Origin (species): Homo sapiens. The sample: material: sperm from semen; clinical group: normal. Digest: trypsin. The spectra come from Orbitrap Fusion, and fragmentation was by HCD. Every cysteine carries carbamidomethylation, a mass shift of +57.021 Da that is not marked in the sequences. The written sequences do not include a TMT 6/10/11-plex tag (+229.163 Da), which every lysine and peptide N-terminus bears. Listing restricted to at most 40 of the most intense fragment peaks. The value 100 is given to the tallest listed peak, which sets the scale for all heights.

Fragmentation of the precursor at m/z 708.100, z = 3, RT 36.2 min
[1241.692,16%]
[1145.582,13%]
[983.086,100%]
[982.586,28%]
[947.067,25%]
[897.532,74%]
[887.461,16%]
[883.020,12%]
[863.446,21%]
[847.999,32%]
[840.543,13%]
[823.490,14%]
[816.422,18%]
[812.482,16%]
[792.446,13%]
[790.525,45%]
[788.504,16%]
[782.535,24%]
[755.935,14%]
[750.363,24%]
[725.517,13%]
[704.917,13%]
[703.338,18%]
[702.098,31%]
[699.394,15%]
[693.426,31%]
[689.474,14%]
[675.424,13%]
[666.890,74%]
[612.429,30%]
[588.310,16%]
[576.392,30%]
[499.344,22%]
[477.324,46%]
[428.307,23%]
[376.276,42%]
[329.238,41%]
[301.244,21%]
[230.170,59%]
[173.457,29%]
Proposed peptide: VVALIGVATAADTLVTK with a sodium ion in place of a proton (+21.982 Da) (unlocalised) - highly likely, 90%
Taxon: Homo sapiens
Annotation:
[1241.692,16%] [y10]
[1145.582,13%] [?]
[983.086,100%] [?]
[982.586,28%] [?]
[947.067,25%] [?]
[897.532,74%] [y16(2+)]
[887.461,16%] [?]
[883.020,12%] [?]
[863.446,21%] [?]
[847.999,32%] [y15(2+)]
[840.543,13%] [?]
[823.490,14%] [?]
[816.422,18%] [?]
[812.482,16%] [y14(2+)]
[792.446,13%] [?]
[790.525,45%] [y5]
[788.504,16%] [?]
[782.535,24%] [b6]
[755.935,14%] [y13(2+)]
[750.363,24%] [?]
[725.517,13%] [b5]
[704.917,13%] [?]
[703.338,18%] [?]
[702.098,31%] [precursor-H2O(3+)]
[699.394,15%] [y12(2+)]
[693.426,31%] [?]
[689.474,14%] [y4]
[675.424,13%] [?]
[666.890,74%] [?]
[612.429,30%] [b4]
[588.310,16%] [?]
[576.392,30%] [y3]
[499.344,22%] [b3]
[477.324,46%] [y2]
[428.307,23%] [b2]
[376.276,42%] [y1]
[329.238,41%] [b1]
[301.244,21%] [a1]
[230.170,59%] [tag ion]
[173.457,29%] [?]